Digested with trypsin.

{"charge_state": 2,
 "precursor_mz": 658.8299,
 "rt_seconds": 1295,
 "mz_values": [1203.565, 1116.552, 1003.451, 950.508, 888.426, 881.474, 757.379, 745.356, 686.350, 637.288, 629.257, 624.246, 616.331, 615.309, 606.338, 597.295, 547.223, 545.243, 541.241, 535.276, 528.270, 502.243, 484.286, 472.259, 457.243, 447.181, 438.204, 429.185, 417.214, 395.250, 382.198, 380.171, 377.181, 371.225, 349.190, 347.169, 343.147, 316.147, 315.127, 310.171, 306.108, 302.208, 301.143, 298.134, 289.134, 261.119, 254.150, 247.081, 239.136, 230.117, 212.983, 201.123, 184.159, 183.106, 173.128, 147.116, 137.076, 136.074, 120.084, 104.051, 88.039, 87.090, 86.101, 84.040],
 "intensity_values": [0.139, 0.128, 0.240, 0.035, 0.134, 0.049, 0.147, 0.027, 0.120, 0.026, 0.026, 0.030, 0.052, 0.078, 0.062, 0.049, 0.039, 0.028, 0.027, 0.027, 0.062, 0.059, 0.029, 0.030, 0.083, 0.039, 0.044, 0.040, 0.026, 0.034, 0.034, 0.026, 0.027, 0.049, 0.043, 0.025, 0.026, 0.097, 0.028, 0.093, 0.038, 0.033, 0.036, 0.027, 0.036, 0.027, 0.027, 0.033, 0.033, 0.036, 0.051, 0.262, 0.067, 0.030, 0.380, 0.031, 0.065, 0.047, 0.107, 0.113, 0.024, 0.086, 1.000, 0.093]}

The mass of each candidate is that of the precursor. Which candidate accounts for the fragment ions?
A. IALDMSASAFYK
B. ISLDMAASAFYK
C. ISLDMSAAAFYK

Option B: ISLDMAASAFYK. The matched b and y ions number 7 for A, 13 for B and 11 for C.

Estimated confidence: 0.99
Peak assignments: imm(D) 88.04, imm(M) 104.05, imm(Y) 136.07, y1 147.12, a2 173.13, b2-H2O 183.11, b2 201.12, int(AAS) 230.12, int(SLD-H2O) 298.13, y2 310.17, int(SLD) 316.15, int(ASAF) 377.18, y3 457.24, y9^2 502.24, y4 528.27, y5-H2O 597.30, y5 615.31, y6 686.35, y7 757.38, y8 888.43, y9 1003.45, y10 1116.55, y11 1203.57